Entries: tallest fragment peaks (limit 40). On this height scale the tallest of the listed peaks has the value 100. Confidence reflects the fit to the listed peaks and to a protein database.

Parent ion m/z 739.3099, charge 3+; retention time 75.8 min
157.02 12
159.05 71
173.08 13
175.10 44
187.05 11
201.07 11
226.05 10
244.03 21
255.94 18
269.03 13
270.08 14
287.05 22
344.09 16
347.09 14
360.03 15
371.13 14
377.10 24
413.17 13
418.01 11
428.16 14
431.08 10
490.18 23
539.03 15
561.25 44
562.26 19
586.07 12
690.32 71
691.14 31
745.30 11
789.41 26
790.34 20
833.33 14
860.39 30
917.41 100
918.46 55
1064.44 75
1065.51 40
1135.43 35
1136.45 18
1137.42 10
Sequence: [+43.0058]-DQGSC[+57.0215]GSC[+57.0215]WAFGAVEAISDR
Match probability: 90%
Modified residues: carbamylation on the N-terminus, carbamidomethylation on C5 and carbamidomethylation on C8; Chemical formula: C90H134N28O34S2; Calculated monoisotopic mass: 2214.9059 Da; Precursor error: +0.9 ppm; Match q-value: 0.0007; Measured neutral mass: 2214.908 Da
Peaks accounted for:
157.02 12 y1-H2O
159.05 71 imm(W)
173.08 13 ?
175.10 44 y1
187.05 11 ?
201.07 11 ?
226.05 10 ?
244.03 21 ?
255.94 18 ?
269.03 13 b2-H2O
270.08 14 b2-NH3
287.05 22 b2
344.09 16 b3
347.09 14 ?
360.03 15 y3-NH3
371.13 14 ?
377.10 24 y3
413.17 13 b4-H2O
418.01 11 ?
428.16 14 ?
431.08 10 b4
490.18 23 y4
539.03 15 ?
561.25 44 y5
562.26 19 y5 iso1
586.07 12 ?
690.32 71 y6
691.14 31 y6 iso1
745.30 11 ?
789.41 26 y7
790.34 20 ?
833.33 14 ?
860.39 30 y8
917.41 100 y9
918.46 55 y9 iso1
1064.44 75 y10
1065.51 40 y10 iso1
1135.43 35 y11
1136.45 18 y11 iso1
1137.42 10 ?

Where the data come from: Cleaved with trypsin. Fragmentation: HCD. Fragments were measured at unit resolution, so match them within 0.5 m/z.